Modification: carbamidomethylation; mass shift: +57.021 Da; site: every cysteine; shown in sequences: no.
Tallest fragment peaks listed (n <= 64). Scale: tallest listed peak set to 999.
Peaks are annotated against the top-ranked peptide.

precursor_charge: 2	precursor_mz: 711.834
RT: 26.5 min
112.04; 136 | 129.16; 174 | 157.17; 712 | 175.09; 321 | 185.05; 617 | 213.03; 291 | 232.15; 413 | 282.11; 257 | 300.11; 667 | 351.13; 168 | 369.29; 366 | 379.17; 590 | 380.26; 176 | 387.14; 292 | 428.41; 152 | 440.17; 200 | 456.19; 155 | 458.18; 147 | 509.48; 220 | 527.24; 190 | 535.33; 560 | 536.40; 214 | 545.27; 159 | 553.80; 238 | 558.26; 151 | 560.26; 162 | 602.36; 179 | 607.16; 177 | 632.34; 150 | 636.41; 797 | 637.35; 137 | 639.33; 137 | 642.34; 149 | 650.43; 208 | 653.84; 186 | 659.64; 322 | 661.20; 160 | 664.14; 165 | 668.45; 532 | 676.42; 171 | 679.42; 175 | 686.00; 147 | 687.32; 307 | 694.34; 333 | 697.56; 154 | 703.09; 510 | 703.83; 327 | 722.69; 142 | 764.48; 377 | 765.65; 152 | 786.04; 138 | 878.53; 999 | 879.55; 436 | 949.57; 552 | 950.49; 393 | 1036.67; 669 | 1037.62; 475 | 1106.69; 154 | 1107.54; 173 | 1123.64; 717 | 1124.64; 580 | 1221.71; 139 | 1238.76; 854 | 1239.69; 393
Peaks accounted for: 157.17 (a2), 175.09 (y1), 185.05 (b2), 232.15 (y2), 282.11 (b3-H2O), 300.11 (b3), 369.29 (b4-H2O), 379.17 (y3), 380.26 (y3 M+1), 387.14 (b4), 456.19 (b5-H2O), 527.24 (b6-H2O), 535.33 (y5), 536.40 (y5 M+1), 545.27 (b6), 636.41 (y6), 637.35 (y6 M+1), 642.34 (b7-NH3), 668.45 (y13++), 703.09 (parent-H2O++), 764.48 (y7), 765.65 (y7 M+1), 878.53 (y8), 879.55 (y8 M+1), 949.57 (y9), 950.49 (y9 M+1), 1036.67 (y10), 1037.62 (y10 M+1), 1123.64 (y11), 1124.64 (y11 M+1), 1221.71 (y12-NH3), 1238.76 (y12), 1239.69 (y12 M+1)
Proposed sequence: SPDSSANQTGVFGR, probability 99%
Mods: none; Formula: C58H91N19O23; Explained intensity: 71%; Bond coverage: 12 of 13; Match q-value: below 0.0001; Protein: Uncharacterized protein (TGRH88_044350, A0A7J6K0N4); Residues: 1595-1608; Measured neutral mass: 1421.653 Da; Residues whose order the peaks leave open: G10-V11

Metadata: The origin of the sample is Toxoplasma gondii. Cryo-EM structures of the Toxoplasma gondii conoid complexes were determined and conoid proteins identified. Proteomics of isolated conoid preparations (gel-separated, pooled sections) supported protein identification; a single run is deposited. Protein digestion was performed with trypsin. Instrument used: Orbitrap Eclipse. Expect fragment mass errors of up to 0.5 m/z.